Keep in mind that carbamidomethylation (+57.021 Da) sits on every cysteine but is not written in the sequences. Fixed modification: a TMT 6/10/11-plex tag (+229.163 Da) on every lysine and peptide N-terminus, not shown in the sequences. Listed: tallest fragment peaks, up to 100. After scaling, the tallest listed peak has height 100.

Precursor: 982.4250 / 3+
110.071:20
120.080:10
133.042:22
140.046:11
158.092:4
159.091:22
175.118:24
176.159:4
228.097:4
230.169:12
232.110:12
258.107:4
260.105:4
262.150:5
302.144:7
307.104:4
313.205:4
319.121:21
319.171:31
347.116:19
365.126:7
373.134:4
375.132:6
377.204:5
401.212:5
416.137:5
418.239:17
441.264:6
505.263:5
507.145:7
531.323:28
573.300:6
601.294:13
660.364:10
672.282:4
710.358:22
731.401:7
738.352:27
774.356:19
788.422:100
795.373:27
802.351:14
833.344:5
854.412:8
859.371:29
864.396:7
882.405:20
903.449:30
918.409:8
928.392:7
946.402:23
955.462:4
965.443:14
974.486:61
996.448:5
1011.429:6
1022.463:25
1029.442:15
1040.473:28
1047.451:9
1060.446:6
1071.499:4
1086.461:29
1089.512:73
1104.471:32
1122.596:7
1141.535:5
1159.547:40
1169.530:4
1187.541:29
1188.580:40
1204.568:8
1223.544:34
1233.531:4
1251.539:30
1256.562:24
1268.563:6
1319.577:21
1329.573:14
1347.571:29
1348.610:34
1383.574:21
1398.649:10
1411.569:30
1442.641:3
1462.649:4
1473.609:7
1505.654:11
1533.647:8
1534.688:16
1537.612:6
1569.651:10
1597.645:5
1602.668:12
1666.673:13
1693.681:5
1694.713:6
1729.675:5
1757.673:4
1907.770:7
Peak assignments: 175.118 = y(1) +R | 262.150 = y(2) +S | 319.171 = y(3) +G | 418.239 = y(4) +V | 531.323 = y(5) +L | 660.364 = y(6) +E | 731.401 = y(7) +A | 788.422 = y(8) +G | 903.449 = y(9) +D | 974.486 = y(10) +A | 1089.512 = y(11) +D | 1188.580 = y(12) +V | 1348.610 = y(13) +C | 1534.688 = y(14) +W | 1694.713 = y(15) +C | 377.204 = b(1) +M[+15.9949] | 505.263 = b(2) +Q | 802.351 = b(4) +CH | 859.371 = b(5) +G | 946.402 = b(6) +S | 1047.451 = b(7) +T | 1104.471 = b(8) +G | 1251.539 = b(9) +F | 1411.569 = b(10) +C | 1597.645 = b(11) +W | 1757.673 = b(12) +C | 158.092 = y(1)-NH3 | 302.144 = y(3)-NH3 | 401.212 = y(4)-NH3 | 1071.499 = y(11)-H2O | 441.264 = b(2)-CH4SO | 601.294 = b(3)-CH4SO | 738.352 = b(4)-CH4SO | 795.373 = b(5)-CH4SO | 882.405 = b(6)-CH4SO | 928.392 = b(6)-H2O | 1029.442 = b(7)-H2O | 1040.473 = b(8)-CH4SO | 1086.461 = b(8)-H2O | 1187.541 = b(9)-CH4SO | 1233.531 = b(9)-H2O | 1347.571 = b(10)-CH4SO | 1533.647 = b(11)-CH4SO | 1693.681 = b(12)-CH4SO | 1907.770 = b(14)-CH4SO | 774.356 = a(4) | 918.409 = a(6) | 1223.544 = a(9) | 1383.574 = a(10) | 1569.651 = a(11) | 1729.675 = a(12) | 232.110 = internal CV-CO | 258.107 = internal GAE | 260.105 = internal CV | 319.121 = internal CW-CO | 347.116 = internal CW | 365.126 = internal GFC | 373.134 = internal DGAE | 375.132 = internal CVD | 507.145 = internal CWC | 110.071 = immonium H | 120.080 = immonium F | 133.042 = immonium C(cam) | 159.091 = immonium W | 230.169 = intact tag
Call: M[+15.9949]QCHGSTGFCWCVDADGAELVGSR (prob. 0.99)
Molecular formula: C118[13C]4H186N35[15N]O41S4
Precursor mass error: -1.1 ppm
From protein: Thyroglobulin type-1 domain-containing protein (NEMVEDRAFT_v1g113598, A7SCV6)
Residues: 157-180
Order not shown by the fragments: C3-H4

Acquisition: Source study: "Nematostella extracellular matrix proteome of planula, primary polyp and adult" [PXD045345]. The sample was sourced from Nematostella vectensis. Experimental condition: material: decellularized mesoglea (extracellular matrix). The enzyme used for digestion was trypsin. The mass spectrometer used for acquisition was Q Exactive.